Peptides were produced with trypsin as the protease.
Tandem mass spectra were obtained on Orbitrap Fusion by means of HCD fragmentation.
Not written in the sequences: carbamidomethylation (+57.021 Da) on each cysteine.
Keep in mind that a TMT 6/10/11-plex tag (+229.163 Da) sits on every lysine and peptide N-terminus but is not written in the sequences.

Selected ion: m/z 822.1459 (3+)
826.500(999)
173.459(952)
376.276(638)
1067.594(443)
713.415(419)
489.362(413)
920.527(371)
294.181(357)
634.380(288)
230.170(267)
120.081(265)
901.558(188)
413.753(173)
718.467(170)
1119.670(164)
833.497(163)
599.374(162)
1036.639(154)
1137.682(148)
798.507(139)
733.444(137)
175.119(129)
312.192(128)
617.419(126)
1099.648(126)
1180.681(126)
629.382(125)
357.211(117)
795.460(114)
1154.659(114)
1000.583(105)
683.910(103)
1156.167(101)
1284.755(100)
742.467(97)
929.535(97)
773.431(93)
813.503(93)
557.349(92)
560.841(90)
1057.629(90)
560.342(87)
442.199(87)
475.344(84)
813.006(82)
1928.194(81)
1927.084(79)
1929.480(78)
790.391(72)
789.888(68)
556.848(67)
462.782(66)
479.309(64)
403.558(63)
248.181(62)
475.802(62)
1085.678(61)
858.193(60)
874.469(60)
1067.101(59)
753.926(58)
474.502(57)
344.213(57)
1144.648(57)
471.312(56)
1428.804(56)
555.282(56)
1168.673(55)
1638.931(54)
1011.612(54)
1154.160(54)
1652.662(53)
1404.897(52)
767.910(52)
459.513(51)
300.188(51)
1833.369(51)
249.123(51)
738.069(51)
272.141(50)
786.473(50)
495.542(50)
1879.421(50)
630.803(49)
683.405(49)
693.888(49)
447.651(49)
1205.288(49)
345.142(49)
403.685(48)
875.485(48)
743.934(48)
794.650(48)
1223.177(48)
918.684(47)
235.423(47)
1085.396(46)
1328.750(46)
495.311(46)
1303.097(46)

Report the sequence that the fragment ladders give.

Neutral precursor mass: 2463.416 Da, from m/z 822.1459 at charge 3+.

In the y series, reading runs from the C-terminus and begins at water plus a proton (19.018):
y1 376.276: +357.258 = K(+229.16)
y2 489.362: +113.086 = L/I
y3 617.419: +128.057 = Q
y4 718.467: +101.048 = T
y5 833.497: +115.030 = D
y6 920.527: +87.030 = S
y7 1067.594: +147.067 = F
y8 1180.681: +113.087 = L/I
y10 1428.804: +248.123 = maybe F + T; order not shown
y12 1638.931: +210.127 = maybe L/I + P; order not shown
Spacing between the final y ion and MH+: 825.49 = an unassigned stretch

b series | from N-terminus | start H+ (1.007):
b(n) 471.312: +470.305 = maybe L/I + Q, after taking off the terminal +229.16; order not shown
b(n) 599.374: +128.062 = Q
b(n) 713.415: +114.041 = N
b(n) 826.500: +113.085 = L/I
b(n) 1036.639: +210.139 = maybe L/I + P; order not shown
b(n) 1137.682: +101.043 = T
b(n) 1284.755: +147.073 = F

Sequence with mass gaps: [470.305 Da]QNL[210.139 Da]TFLFSDTQLK. Any L could be I.

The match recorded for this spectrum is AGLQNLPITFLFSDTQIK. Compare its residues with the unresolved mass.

470.305 = [TMT6plex]-AGL (calculated 470.306)
210.139 = PI (calculated 210.137)
The whole peptide comes to 2463.414 Da, against 2463.416 measured.

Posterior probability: 99%
Fragment annotation: imm F at 120.081; cleaved tag at 230.170; internal TF at 249.123; internal PIT-H2O at 294.181; internal PIT at 312.192; internal DTQ at 345.142; y(1) at 376.276; b(3) at 471.312; y(2) at 489.362; b(4) at 599.374; y(3) at 617.419; b(5) at 713.415; y(4) at 718.467; a(6) at 798.507; b(6) at 826.500; y(5) at 833.497; y(6) at 920.527; b(8) at 1036.639; y(7) at 1067.594; b(9)-H2O at 1119.670; b(9) at 1137.682; y(8) at 1180.681; b(10) at 1284.755; y(10) at 1428.804; y(12) at 1638.931